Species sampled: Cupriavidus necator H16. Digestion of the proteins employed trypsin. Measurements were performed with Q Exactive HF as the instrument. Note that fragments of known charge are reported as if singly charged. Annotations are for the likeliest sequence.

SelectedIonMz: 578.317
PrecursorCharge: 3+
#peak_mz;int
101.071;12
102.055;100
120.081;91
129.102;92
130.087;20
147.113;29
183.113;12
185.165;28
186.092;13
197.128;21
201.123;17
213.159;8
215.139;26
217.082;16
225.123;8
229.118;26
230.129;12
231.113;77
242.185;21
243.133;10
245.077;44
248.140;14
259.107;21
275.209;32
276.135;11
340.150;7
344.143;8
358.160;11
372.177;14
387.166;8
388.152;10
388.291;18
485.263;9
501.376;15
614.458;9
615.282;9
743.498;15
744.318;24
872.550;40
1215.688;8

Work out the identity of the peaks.
101.071 is a1 | 102.055 is Imm-E | 120.081 is Imm-F | 129.102 is y1-H2O | 130.087 is y1-NH3 | 147.113 is y1 | 201.123 is internal ID-CO | 215.139 is internal EI-CO | 217.082 is internal DE-CO | 225.123 is internal EI-H2O | 229.118 is internal ID | 242.185 is internal LK | 243.133 is internal EI | 245.077 is internal DE | 248.140 is a2 | 259.107 is b2-NH3 | 275.209 is y2 | 276.135 is b2 | 340.150 is internal EID-H2O | 344.143 is internal DEV | 358.160 is internal EID | 372.177 is internal EEL | 387.166 is b3-H2O | 388.152 is b3-NH3 | 388.291 is y3 | 485.263 is internal EELL | 501.376 is y4 | 614.458 is y5 | 615.282 is b5-H2O | 743.498 is y6 | 744.318 is b6-H2O | 872.550 is y7 | 1215.688 is y10

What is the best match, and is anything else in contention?
QFEIDEVEELLLKK
Certainty: 99%
Close rivals: nothing close

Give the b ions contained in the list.
b2.

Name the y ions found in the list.
y1, y2, y3, y4, y5, y6, y7 and y10.

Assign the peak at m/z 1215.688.
The ion observed at m/z 1215.688 is y10. It represents the last 10 residues (DEVEELLLKK), charge 1+.

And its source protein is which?
DNA topoisomerase (topB, Q0K5G1), residues 661 to 674.